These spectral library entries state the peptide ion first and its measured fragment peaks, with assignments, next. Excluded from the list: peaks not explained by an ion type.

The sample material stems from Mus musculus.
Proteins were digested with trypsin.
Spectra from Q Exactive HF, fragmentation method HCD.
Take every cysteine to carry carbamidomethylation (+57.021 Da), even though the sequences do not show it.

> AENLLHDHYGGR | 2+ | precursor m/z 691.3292
158.092 6 (y1-NH3)
173.091 12 (a2)
175.118 67 (y1)
200.138 46 (internal NL-CO)
201.086 43 (b2)
223.153 19 (internal LH-CO)
228.134 20 (internal NL)
244.092 6 (internal EN)
251.149 20 (internal LH)
253.091 14 (internal HD)
287.133 7 (a3)
289.160 18 (y3)
315.129 98 (b3)
400.216 43 (a4)
421.188 30 (y7 2+)
428.211 28 (b4)
452.224 25 (y4)
477.728 12 (y8 2+)
589.281 77 (y5)
591.292 13 (y10 2+)
682.819 7 (p-NH3 2+)
704.306 44 (y6)
793.383 7 (b7)
841.364 100 (y7)
954.450 40 (y8)
1067.529 7 (y9)
Confidence: secure, 99%

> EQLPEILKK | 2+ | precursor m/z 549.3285
129.102 92 (y1-H2O)
130.086 28 (y1-NH3)
147.112 41 (y1)
240.097 98 (b2-H2O)
241.080 14 (b2-NH3)
258.107 63 (b2)
275.206 24 (y2)
340.185 64 (internal LPE)
353.180 10 (b3-H2O)
364.238 15 (y6 2+)
388.289 15 (y3)
453.269 32 (internal LPEI)
501.372 18 (y4)
581.359 11 (internal PEILK)
727.469 100 (y6)
840.552 26 (y7)
Confidence: secure, 99%

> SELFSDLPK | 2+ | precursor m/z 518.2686
120.080 34 (imm F)
129.102 17 (y1-H2O)
130.086 8 (y1-NH3)
147.112 17 (y1)
189.086 78 (a2)
199.070 8 (b2-H2O)
217.081 100 (b2)
226.154 11 (y2-H2O)
233.164 11 (internal LF-CO)
244.164 74 (y2)
261.159 7 (internal LF)
330.165 7 (b3)
332.122 5 (internal FSD-H2O)
350.133 16 (internal FSD)
357.247 11 (y3)
463.216 12 (internal LFSD)
559.307 21 (y5)
706.373 27 (y6)
819.458 24 (y7)
Confidence: secure, 99%